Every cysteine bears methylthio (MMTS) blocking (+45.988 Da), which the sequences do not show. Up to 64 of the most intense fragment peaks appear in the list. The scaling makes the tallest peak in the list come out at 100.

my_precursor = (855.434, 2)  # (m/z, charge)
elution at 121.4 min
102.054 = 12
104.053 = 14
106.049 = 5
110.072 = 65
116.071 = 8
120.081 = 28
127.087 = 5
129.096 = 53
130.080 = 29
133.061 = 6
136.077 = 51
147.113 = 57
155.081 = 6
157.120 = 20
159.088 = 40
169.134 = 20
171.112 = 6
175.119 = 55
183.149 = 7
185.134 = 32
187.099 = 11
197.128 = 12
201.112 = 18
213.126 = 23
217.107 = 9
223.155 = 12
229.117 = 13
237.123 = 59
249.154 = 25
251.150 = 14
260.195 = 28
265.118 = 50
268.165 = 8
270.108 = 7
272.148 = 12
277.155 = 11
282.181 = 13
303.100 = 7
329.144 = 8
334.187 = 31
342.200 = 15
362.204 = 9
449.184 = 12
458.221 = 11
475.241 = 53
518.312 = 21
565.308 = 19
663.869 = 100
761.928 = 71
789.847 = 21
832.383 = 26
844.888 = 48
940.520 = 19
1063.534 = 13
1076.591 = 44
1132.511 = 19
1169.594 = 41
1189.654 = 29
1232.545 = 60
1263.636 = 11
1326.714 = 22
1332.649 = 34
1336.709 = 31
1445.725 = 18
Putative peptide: TYLYNDLYVYNIR [firm]
Mods: none
Formula: C81H116N18O23
Theoretical neutral mass: 1708.8461 Da
Share of listed intensity explained: 21%
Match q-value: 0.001
Order not fixed by the main ion series: T1-Y2, N5-D6, L7-V9, Y10-I12
Fragment annotation:
* 136.077 = imm. Y
* 175.119 = y1
* 237.123 = a2
* 265.118 = b2
* 565.308 = y4
* 940.520 = y7
* 1169.594 = y9
* 1332.649 = y10
* 1445.725 = y11

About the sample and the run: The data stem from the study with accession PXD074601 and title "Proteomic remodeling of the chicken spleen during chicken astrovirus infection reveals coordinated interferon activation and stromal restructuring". Taxonomy: Gallus gallus. Experimental condition: strain: specific-pathogen-free White Leghorn; material: spleen; time: 4 days post-infection. The proteins had been digested by trypsin. These spectra were measured on Q Exactive.